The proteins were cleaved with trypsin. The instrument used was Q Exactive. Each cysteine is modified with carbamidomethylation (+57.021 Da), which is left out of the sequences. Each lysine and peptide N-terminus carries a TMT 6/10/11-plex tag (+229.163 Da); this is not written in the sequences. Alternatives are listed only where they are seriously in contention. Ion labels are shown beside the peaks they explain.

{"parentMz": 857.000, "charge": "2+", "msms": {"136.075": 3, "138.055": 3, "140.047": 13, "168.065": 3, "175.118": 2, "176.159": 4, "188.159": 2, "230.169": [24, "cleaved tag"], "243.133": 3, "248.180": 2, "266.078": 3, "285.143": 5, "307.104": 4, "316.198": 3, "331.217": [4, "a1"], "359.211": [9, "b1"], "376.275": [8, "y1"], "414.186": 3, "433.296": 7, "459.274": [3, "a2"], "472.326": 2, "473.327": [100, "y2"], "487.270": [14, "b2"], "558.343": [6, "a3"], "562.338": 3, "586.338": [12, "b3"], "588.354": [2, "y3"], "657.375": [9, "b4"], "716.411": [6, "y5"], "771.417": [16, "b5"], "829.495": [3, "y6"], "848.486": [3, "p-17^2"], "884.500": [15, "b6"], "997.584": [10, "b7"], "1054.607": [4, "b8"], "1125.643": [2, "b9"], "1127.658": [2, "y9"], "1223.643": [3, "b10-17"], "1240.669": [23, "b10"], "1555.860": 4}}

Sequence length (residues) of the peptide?
The peptide is 12 residues long.

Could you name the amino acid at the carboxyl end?
Lysine [K].

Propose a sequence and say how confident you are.
EQVANLIGADPK - 0.99

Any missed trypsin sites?
No.

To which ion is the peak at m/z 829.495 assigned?
The ion observed at m/z 829.495 is y6. It represents the last 6 residues (IGADPK), charge 1+.